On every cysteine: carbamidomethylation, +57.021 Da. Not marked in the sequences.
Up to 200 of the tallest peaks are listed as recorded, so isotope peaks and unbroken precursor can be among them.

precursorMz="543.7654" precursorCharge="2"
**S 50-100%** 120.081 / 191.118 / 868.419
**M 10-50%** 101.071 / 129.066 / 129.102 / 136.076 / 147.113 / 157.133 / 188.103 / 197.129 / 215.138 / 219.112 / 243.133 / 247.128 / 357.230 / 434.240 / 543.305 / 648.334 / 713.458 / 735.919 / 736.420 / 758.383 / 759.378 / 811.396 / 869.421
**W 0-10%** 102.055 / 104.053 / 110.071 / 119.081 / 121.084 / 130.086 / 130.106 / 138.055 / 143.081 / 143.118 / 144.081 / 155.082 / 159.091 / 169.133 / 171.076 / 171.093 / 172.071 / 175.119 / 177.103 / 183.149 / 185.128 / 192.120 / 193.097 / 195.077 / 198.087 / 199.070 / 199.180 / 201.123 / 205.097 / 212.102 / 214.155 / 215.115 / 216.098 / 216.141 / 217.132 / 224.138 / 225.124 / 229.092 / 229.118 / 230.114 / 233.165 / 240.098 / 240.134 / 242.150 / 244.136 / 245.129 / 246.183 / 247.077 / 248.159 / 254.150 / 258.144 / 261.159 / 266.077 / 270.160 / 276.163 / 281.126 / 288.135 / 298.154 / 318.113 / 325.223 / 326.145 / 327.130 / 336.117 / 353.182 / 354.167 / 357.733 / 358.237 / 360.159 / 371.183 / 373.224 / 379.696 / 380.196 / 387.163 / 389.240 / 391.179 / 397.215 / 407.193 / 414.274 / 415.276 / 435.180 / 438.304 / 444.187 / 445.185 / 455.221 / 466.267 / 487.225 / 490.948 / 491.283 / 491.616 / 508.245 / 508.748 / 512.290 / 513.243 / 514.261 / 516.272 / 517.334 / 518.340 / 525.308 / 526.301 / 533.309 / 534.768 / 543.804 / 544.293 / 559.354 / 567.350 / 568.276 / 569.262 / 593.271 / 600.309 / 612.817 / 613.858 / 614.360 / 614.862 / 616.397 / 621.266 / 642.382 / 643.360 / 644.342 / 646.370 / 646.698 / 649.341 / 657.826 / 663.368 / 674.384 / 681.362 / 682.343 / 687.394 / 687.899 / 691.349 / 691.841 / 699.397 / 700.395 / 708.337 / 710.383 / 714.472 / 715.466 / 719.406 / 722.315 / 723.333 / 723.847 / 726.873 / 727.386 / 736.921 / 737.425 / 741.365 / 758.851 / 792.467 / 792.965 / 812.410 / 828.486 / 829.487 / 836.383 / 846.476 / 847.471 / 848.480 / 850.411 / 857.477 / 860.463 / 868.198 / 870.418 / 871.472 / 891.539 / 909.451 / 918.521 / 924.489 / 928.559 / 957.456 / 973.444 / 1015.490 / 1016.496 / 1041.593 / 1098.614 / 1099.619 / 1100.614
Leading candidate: AFGYDVWTK - secure, 99%
PTMs: none | Molecular formula: C53H71N11O14 | Theoretical neutral mass: 1085.5182 Da | Bonds covered: 8 of 8 | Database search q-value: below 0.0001
Fragment assignments:
imm. F	120.081
imm. F M+1	121.084
y1-H2O	129.102
y1-NH3	130.086
y1-H2O M+1	130.106
imm. Y	136.076
y1	147.113
imm. W	159.091
FG-CO internal	177.103
a2	191.118
a2 M+1	192.120
FG internal	205.097
b2	219.112
y2	248.159
WT internal	288.135
GYD internal	336.117
y3	434.240
y8++	508.245
y8++ M+1	508.748
y4	533.309
y5	648.334
y5 M+1	649.341
y6	811.396
y7-H2O	850.411
y7	868.419
y7 M+1	869.421
y7 M+2	870.418
y8	1015.490
y8 M+1	1016.496
Further peaks fit a co-eluting peptide: NTQLEIPFKGNVDPVKLEK (4+), giving b2 216.098, y3 389.240, y4 517.334, y5 616.397, y6 713.458, y7 828.486, y9 1041.593, y10 1098.614

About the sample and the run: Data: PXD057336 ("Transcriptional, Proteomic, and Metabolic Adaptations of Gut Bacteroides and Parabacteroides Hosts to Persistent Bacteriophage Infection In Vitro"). Proteolysis was carried out with trypsin. Measured on Orbitrap Exploris 480 (HCD).